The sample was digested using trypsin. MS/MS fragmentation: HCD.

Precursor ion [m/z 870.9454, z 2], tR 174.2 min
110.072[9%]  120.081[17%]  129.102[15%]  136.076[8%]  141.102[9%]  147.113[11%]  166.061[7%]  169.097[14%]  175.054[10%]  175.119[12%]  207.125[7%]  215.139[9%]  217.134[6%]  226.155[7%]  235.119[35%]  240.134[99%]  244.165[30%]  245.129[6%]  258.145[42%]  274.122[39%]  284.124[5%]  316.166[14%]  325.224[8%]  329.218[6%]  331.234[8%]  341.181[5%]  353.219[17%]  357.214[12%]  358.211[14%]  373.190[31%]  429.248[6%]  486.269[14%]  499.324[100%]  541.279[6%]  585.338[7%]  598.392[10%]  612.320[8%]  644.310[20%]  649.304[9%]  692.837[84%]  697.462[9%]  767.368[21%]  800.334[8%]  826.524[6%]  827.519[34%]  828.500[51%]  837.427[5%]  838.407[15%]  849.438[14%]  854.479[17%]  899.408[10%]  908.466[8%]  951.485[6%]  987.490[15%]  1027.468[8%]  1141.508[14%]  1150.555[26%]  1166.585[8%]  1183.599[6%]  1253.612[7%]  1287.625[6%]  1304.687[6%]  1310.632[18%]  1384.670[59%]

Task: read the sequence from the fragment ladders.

From precursor m/z 870.9454 and charge 2+, the neutral mass comes to 1739.876 Da.

Start at 19.018 (water plus a proton) and follow the y series from the C-terminus:
y1 147.113: +128.095 = K
y2 244.165: +97.052 = P
y3 358.211: +114.046 = N
y4 429.248: +71.037 = A
y5 486.269: +57.021 = G
y6 585.338: +99.069 = V
y(n) 987.490: +402.152 = an unread stretch
y(n) 1150.555: +163.065 = Y
y(n) 1287.625: +137.070 = H
y(n) 1384.670: +97.045 = P
Last y ion to whole peptide (MH+): 356.21 = an unread stretch

Start at 1.007 (a proton) and follow the b series from the N-terminus:
b2 258.145: +257.138 = a gap (could be E + K, or R + T, in either order)
b3 357.214: +99.069 = V

So far the sequence reads [gap 257.138]VPHY[gap 402.152]VGANPK, with masses in place of the unread parts.

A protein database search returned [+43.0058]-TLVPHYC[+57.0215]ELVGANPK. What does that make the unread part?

[+43.0058]-TL accounts for the 257.138 gap (calc. 257.138).
C[+57.0215]EL accounts for the 402.152 gap (calc. 402.157).
The whole peptide comes to 1739.866 Da, against 1739.876 measured.

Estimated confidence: 0.99
What each peak is: 110.07 = imm. H, 129.10 = y1-H2O, 136.08 = imm. Y, 147.11 = y1, 207.13 = int. PH-CO, 226.16 = y2-H2O, 235.12 = int. PH, 240.13 = b2-H2O, 244.17 = y2, 258.15 = b2, 329.22 = a3, 341.18 = y3-NH3, 357.21 = b3, 358.21 = y3, 429.25 = y4, 486.27 = y5, 585.34 = y6, 644.31 = y11++, 692.84 = y12++, 987.49 = y9, 1150.56 = y10, 1287.63 = y11, 1384.67 = y12